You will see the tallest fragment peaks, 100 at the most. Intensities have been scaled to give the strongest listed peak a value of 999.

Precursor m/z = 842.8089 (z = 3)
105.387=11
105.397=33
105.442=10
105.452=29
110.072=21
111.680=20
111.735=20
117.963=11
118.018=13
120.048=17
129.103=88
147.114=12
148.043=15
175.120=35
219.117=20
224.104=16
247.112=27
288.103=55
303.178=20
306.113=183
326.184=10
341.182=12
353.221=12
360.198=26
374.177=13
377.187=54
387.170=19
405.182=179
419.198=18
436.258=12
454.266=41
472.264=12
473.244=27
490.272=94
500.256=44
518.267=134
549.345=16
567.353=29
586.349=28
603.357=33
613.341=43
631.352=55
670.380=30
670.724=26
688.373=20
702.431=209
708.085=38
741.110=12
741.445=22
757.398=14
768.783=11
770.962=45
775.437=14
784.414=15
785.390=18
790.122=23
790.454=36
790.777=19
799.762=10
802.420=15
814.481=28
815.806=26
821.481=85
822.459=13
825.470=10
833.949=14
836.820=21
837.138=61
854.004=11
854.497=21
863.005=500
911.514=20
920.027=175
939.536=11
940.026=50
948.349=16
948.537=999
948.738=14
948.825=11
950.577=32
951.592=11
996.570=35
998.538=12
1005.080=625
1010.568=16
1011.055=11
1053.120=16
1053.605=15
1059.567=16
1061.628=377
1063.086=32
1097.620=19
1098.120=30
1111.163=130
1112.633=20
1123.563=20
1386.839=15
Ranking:
1. GTM[+15.9949]VLLGNPSHPSLRPILVGQPAR, 90%
Modifications: oxidation on M3; Molecular formula: C111H188N34O31S; Calculated mass: 2525.3900 Da; Error: +5.9 ppm; Share of listed intensity explained: 84%; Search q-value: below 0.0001; Source protein: Phosphomethylpyrimidine synthase (thiC, Q72C73); Taxon: Nitratidesulfovibrio vulgaris
Interpreted peaks: 175.12 y1 | 950.58 y9 | 702.43 y13++ | 770.96 y14++ | 814.48 y15++ | 863.01 y16++ | 920.03 y17++ | 948.54 y18++ | 1005.08 y19++ | 1061.63 y20++ | 1111.16 y21++ | 741.11 y21+++ | 790.12 y22+++ | 306.11 b3 | 405.18 b4 | 518.27 b5 | 631.35 b6 | 688.37 b7 | 802.42 b8 | 1123.56 b11 | 326.18 y3-NH3 | 1386.84 y13-NH3 | 854.00 y16-H2O++ | 854.50 y16-NH3++ | 911.51 y17-NH3++ | 939.54 y18-H2O++ | 940.03 y18-NH3++ | 996.57 y19-NH3++ | 288.10 b3-H2O | 341.18 b4-CH4SO | 387.17 b4-H2O | 454.27 b5-CH4SO | 500.26 b5-H2O | 567.35 b6-CH4SO | 613.34 b6-H2O | 785.39 b8-NH3 | 1059.57 b11-CH4SO | 377.19 a4 | 490.27 a5 | 603.36 a6 | 821.48 p-CH4SO+++ | 837.14 p-NH3+++ | 219.12 int(M[+15.9949]V-CO) | 247.11 int(M[+15.9949]V) | 360.20 int(M[+15.9949]VL) | 110.07 H immonium | 741.45 y21+++ 13C | 790.45 y22+++ 13C

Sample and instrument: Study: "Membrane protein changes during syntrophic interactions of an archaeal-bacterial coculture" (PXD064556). The study's record names Nitratidesulfovibrio vulgaris str. Hildenborough and Methanococcus maripaludis S2. Experimental condition: material: whole cells; medium: CCMA medium, anaerobic, 37 °C; time: stationary phase. Protein cleavage by trypsin. The instrument was Orbitrap Exploris 480, and the fragmentation method was HCD.